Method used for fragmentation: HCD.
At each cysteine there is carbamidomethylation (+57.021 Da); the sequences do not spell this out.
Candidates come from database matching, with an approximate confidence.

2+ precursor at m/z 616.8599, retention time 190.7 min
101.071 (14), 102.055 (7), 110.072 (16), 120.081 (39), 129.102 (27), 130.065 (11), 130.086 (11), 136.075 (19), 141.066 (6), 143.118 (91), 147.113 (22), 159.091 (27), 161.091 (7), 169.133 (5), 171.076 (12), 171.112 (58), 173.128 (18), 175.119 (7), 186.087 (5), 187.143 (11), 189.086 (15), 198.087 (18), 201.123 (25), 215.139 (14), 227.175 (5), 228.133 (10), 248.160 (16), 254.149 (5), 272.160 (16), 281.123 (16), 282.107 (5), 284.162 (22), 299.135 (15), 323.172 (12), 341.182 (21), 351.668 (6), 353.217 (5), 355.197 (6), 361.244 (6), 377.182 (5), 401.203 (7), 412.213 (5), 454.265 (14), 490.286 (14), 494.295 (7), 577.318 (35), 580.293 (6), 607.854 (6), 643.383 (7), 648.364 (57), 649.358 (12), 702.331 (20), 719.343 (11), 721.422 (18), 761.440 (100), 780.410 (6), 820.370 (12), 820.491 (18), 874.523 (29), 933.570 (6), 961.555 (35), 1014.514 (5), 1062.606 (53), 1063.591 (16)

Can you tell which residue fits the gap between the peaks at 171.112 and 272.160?
The peaks are 101.048 apart, matching threonine (T) with residue mass 101.048.

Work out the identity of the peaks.
147.113 (y1), 248.160 (y2), 361.244 (y3), 490.286 (y4), 577.318 (y5), 761.440 (y7), 874.523 (y8), 961.555 (y9), 1062.606 (y10), 171.112 (b2), 272.160 (b3), 129.102 (y1-H2O), 130.086 (y1-NH3), 254.149 (b3-H2O), 341.182 (b4-H2O), 454.265 (b5-H2O), 143.118 (a2), 607.854 (parent-H2O^2+), 161.091 (internal TS-CO), 171.076 (internal TS-H2O), 173.128 (internal VT-CO), 187.143 (internal LT-CO), 189.086 (internal TS), 201.123 (internal VT), 215.139 (internal LT), 227.175 (internal LL), 401.203 (internal LASE), 102.055 (Imm-E)

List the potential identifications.
AVTSLLASELTK
Reliability: confident, 99%

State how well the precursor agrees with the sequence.
Error +2.3 ppm vs. calculated m/z 616.8585.

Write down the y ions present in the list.
y1, y2, y3, y4, y5, y7, y8, y9 and y10.

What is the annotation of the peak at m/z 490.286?
At m/z 490.286 the ion is y4, which denotes the last 4 residues (ELTK), charge 1+.

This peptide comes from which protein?
Protein diaphanous homolog 1 (DIAPH1, O60610), residues 1228 to 1239.